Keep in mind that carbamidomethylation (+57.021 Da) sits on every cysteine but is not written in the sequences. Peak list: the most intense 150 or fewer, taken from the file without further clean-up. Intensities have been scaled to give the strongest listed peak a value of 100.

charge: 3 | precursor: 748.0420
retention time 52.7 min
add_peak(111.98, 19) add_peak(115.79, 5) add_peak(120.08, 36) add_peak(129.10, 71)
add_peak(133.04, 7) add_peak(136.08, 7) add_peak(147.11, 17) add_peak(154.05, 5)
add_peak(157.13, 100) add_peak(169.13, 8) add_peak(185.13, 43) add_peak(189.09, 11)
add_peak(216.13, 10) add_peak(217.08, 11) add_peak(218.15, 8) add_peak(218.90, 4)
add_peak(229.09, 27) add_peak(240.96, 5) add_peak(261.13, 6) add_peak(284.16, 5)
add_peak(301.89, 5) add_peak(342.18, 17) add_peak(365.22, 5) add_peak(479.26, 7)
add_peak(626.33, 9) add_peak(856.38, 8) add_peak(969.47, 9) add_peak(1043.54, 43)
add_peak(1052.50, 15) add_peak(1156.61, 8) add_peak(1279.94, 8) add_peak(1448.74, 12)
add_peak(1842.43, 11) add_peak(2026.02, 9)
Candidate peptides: {"ALSEGGSKPSVIM[Oxidation]IDDFNFAK": 0.90}
PTMs: oxidation on M13; Chemical formula: C99H156N24O33S; Calculated mass: 2241.0987 Da; Backbone bonds with an ion: 8 of 20; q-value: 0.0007; Protein: KaiC-like domain-containing protein (TPE_1537, S5ZN64); Residues: 121-141; Precursor neutral mass: 2241.104 Da
What each peak is:
120.08 → F immonium
129.10 → y1-18
147.11 → y1
157.13 → a2
185.13 → b2
189.09 → int(SE-28)
216.13 → int(SK)
217.08 → int(SE)
218.15 → y2
261.13 → int(IM[Oxidation])
284.16 → int(PSV)
365.22 → y3
479.26 → y4
626.33 → y5
856.38 → y7
969.47 → y8
1448.74 → y13-64

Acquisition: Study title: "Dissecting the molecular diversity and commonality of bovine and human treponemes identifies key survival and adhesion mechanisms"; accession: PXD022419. Experimental condition: organism: Treponema pedis; material: cell pellet. Proteins were proteolysed with trypsin. Acquisition was done on Q Exactive.